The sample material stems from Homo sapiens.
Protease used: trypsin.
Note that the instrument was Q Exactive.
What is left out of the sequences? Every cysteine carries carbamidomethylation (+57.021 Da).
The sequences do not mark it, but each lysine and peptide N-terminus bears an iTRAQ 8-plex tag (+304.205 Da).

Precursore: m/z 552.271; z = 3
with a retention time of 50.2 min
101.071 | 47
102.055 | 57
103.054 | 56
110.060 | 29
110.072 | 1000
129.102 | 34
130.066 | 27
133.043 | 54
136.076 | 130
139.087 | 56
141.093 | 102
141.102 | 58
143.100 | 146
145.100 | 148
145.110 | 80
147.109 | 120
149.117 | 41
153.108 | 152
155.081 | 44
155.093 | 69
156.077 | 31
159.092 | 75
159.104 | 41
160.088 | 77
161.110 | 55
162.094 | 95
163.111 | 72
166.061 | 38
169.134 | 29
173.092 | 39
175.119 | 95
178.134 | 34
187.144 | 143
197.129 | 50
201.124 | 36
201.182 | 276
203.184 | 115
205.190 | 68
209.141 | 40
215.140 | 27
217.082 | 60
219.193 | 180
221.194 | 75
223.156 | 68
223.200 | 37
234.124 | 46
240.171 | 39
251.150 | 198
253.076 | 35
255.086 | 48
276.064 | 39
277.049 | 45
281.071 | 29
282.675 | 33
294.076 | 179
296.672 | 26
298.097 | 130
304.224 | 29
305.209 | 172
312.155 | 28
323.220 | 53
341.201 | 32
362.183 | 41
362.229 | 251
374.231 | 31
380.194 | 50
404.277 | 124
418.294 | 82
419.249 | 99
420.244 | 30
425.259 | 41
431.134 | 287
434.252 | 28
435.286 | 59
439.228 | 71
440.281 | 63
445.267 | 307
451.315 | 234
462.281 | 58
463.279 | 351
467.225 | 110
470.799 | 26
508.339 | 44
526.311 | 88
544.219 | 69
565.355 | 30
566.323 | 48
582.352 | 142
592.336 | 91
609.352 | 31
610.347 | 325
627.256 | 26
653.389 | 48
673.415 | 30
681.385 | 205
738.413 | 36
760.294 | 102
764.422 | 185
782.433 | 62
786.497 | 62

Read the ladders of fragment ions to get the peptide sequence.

The 3+ precursor ion, m/z 552.271, has neutral mass 1653.791 Da.

y ladder as read from the C-terminus, with water plus a proton (19.018) as the base:
y2 294.076: +275.058 = a gap (could be C(+57.02) + D, in either order)
y3 431.134: +137.058 = H
y4 544.219: +113.085 = L/I
y6 760.294: +216.075 = a gap (could be D + T, or E + S, in either order)
Last y -> MH+ (whole peptide): 894.50 = a gap, left open

We read the b series from the N-terminus, starting from a proton (1.007):
b1 362.229: +361.222 = G with the terminal +304.21
b2 463.279: +101.050 = T
b3 610.347: +147.068 = F
b4 681.385: +71.038 = A
b5 782.433: +101.048 = T

Across the two ladders, b 782.433 to the complement of y 760.294: 113.08 = L/I

Reading, N- to C-terminus: GTFATL{216.075}LH{275.058} (unresolved stretches are given as masses). Leu and Ile weigh the same, so both are written L.

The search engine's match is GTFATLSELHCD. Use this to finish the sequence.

The gap of 216.075 is SE, calculated 216.075.
The gap of 275.058 is C(+57.02)D, calculated 275.058.
Its calculated mass is 1653.798 Da, and the precursor gives 1653.791.

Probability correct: 0.99
Labelled peaks: {"immonium H": 110.072, "b2": 463.279, "b3": 610.347, "b2-H2O": 445.267, "y3": 431.134, "b1": 362.229, "b4": 681.385, "b5-H2O": 764.422, "y2": 294.076, "a3": 582.352, "internal SELH": 467.225, "y6": 760.294, "b3-H2O": 592.336, "y4": 544.219, "b5": 782.433, "a2": 435.286, "immonium E": 102.055, "immonium C(cam)": 133.043, "internal ELH": 380.194, "a4": 653.389, "internal ELH-H2O": 362.183, "y2-H2O": 276.064}